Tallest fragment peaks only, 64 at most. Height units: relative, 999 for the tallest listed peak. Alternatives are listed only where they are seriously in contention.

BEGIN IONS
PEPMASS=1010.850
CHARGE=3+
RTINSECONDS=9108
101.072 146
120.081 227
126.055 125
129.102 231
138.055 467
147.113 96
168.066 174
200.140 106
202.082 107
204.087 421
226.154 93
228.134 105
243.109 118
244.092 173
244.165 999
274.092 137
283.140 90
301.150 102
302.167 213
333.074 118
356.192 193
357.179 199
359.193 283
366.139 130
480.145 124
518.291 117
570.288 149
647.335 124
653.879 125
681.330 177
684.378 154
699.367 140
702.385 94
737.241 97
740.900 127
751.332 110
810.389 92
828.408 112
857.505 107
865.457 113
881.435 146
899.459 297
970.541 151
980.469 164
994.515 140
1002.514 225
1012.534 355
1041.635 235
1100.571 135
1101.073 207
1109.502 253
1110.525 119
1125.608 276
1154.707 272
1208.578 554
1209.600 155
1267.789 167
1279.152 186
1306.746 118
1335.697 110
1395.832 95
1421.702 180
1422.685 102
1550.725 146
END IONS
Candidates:
  EAQKELEALIQNLENVVEDYMLVDPK, confident, 99%
Mods: none
Elemental formula: C133H216N32O46S
Calculated monoisotopic mass: 3029.5267 Da
Intensity explained: 54%
Bonds covered: 15 of 25
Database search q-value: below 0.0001
Protein match: Vigilin (Hdlbp, Q8VDJ3)
Protein positions: 785-810
Species: Mus musculus
Peak identities:
244.165 y(2)
1208.578 y(10)
1012.534 b(9)
899.459 b(8)
359.193 y(3)
1125.608 b(10)
1109.502 y(9)
129.102 y(1)-H2O
357.179 int NLE
356.192 int IQN
1279.152 y(22)-NH3 2+
1421.702 y(12)
244.092 int EN
980.469 y(8)
684.378 y(6)-H2O
881.435 b(8)-H2O
1550.725 y(13)
101.072 immonium Q
699.367 b(6)
994.515 b(9)-H2O
740.900 b(13) 2+
243.109 int QN
865.457 y(7)
828.408 b(7)
200.140 int NL-CO
228.134 int NL
301.150 a(3)
147.113 y(1)
702.385 y(6)
226.154 y(2)-H2O
810.389 b(7)-H2O

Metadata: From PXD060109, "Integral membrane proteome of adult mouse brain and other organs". Origin (species): Mus musculus. Sample conditions: genotype: wild type; material: spleen; extract: integral membrane fraction (carbonate-extracted); time: adult. Digestion: trypsin.